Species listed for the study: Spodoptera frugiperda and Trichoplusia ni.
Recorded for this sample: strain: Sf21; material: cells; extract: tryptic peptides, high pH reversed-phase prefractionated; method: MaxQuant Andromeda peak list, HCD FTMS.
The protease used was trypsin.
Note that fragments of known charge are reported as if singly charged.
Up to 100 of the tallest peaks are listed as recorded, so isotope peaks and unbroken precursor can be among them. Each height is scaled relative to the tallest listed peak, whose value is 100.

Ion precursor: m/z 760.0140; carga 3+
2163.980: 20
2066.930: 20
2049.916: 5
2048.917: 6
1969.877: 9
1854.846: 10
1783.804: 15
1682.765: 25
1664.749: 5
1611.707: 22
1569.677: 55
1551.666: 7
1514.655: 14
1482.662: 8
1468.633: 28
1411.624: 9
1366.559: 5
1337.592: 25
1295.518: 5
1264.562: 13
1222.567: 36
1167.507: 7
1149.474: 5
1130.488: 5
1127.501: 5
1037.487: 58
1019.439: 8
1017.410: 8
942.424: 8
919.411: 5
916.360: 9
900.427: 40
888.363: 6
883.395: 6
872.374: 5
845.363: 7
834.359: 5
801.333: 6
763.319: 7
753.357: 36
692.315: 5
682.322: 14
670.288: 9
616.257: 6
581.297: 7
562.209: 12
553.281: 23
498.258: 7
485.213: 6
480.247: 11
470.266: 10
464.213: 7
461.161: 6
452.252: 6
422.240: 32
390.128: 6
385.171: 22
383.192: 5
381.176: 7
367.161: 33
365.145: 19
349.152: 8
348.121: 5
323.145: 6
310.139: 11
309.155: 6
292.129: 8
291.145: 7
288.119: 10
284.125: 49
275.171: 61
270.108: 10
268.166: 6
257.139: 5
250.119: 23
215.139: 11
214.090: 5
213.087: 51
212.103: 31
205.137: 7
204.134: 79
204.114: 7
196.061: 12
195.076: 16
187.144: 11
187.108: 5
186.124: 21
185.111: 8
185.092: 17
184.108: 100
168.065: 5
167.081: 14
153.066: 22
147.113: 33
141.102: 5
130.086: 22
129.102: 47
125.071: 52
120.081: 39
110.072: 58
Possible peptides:
1) NPPDATLTMDGQHFAEMFAGK | 0.99
Modifications: none
Formula: C99H148N26O32S2
Precursor error: +0.3 ppm
Explained intensity: 73%
Backbone bonds with an ion: 19 of 20
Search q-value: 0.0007
Protein: Hydroxysteroid dehydrogenase-like protein 2 (LOC118264668, A0A2H1V6V2)
Residues: 371-391
Protein's organism: Spodoptera frugiperda
Precursor neutral mass: 2277.020 Da
Peaks accounted for: 147.113: y1 +K, 204.134: y2 +G, 275.171: y3 +A, 422.240: y4 +F, 553.281: y5 +M, 682.322: y6 +E, 753.357: y7 +A, 900.427: y8 +F, 1037.487: y9 +H, 1222.567: y11 +GQ, 1337.592: y12 +D, 1468.633: y13 +M, 1569.677: y14 +T, 1682.765: y15 +L, 1783.804: y16 +T, 1854.846: y17 +A, 1969.877: y18 +D, 2066.930: y19 +P, 2163.980: y20 +P, 212.103: b2 +NP, 309.155: b3 +P, 129.102: y1-H2O, 130.086: y1-NH3, 186.124: y2-H2O, 187.108: y2-NH3, 883.395: y8-NH3, 1551.666: y14-H2O, 1664.749: y15-H2O, 919.411: y17-NH3 2+, 2048.917: y19-H2O, 195.076: b2-NH3, 291.145: b3-H2O, 292.129: b3-NH3, 184.108: a2, 185.092: internal-PD-CO, 187.144: internal-TL-CO, 213.087: internal-PD, 215.139: internal-TL, 270.108: internal-DAT-H2O, 284.125: internal-PDA, 288.119: internal-DAT, 310.139: internal-PPD, 323.145: internal-GQH, 348.121: internal-TMD, 381.176: internal-PPDA, 385.171: internal-PDAT, 485.213: internal-HFAE, 498.258: internal-PDATL, 110.072: imm. H, 120.081: imm. F, 185.111: a2 M+1, 205.137: y2 M+1, 214.090: internal-PD M+1, 2049.916: y19-H2O M+1